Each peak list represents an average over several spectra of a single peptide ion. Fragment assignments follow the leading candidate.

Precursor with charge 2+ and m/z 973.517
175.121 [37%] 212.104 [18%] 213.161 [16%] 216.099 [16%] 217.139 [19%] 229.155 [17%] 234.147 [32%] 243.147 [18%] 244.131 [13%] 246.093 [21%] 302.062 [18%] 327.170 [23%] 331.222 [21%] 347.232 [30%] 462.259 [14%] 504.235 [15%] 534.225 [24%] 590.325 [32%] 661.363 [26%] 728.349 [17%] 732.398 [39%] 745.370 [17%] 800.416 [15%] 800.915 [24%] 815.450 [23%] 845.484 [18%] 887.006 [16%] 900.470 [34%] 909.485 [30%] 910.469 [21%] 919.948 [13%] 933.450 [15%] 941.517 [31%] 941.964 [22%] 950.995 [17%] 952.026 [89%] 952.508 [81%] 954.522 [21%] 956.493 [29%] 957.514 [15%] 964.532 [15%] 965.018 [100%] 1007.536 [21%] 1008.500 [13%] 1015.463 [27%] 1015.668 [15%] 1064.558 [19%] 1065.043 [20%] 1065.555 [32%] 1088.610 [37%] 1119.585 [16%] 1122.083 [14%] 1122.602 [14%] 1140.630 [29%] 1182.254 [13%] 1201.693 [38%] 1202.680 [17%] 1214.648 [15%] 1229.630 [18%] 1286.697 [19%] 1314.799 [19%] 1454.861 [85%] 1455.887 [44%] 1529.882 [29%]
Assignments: 234.147 (y(2) +SK); 347.232 (y(3) +I); 462.259 (y(4) +D); 590.325 (y(6) +GA); 661.363 (y(7) +A); 732.398 (y(8) +A); 845.484 (y(9) +I); 1088.610 (y(11) +DK); 1201.693 (y(12) +I); 1314.799 (y(13) +L); 1529.882 (y(15) +SQ); 887.006 (y(17)^2 +N[Deamidated]K); 504.235 (b(4)); 745.370 (b(6) +QL); 1214.648 (b(10)); 800.416 (b(15)^2); 900.470 (b(17)^2 +IS); 728.349 (b(6)-NH3); 964.532 (parent-H2O^2); 965.018 (parent-NH3^2); 800.915 (b(15)^2 M+1); 1202.680 (y(12) M+1)
Top candidate: [Acetyl]-MN[Deamidated]KSQLIDKIAAGADISK
Probability correct: 0.99
PTMs: acetylation on the N-terminus and deamidation on N2; Protein match: DNA-binding protein HU-beta (hupB, P0ACF4); Location: 1-18; Taxon: Escherichia coli

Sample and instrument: Source organism: Escherichia coli. The technique used to fragment the peptides was HCD.